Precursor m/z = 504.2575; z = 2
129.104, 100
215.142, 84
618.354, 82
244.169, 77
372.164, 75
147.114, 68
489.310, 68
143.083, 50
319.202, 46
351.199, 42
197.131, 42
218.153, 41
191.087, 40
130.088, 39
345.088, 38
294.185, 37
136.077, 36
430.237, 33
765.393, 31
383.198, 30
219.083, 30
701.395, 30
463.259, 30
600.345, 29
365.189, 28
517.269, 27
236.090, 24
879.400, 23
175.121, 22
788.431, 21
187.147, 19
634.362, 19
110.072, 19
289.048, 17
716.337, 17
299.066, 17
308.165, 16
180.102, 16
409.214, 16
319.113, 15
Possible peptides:
* ELM[Oxidation]EGLTAK: 99%
PTMs: oxidation on M3
Formula: C42H74N10O16S
Calculated mass: 1006.5005 Da
Intensity explained: 51%
Backbone bonds with an ion: 6 of 8
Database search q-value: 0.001
Ions assigned:
* 129.104 = y(1)-H2O+
* 215.142 = a(2)+
* 618.354 = y(6)+
* 372.164 = b(3)-H2O+
* 147.114 = y(1)+
* 489.310 = y(5)+
* 319.202 = y(3)+
* 351.199 = y(7)-CH4SO++
* 218.153 = y(2)+
* 130.088 = y(1)-NH3+
* 765.393 = y(7)+
* 383.198 = y(7)++
* 701.395 = y(7)-CH4SO+
* 600.345 = y(6)-H2O+

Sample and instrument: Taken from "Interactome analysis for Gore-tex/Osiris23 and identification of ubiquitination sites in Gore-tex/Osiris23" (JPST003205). The sample was prepared from Drosophila melanogaster. Proteins were proteolysed with trypsin.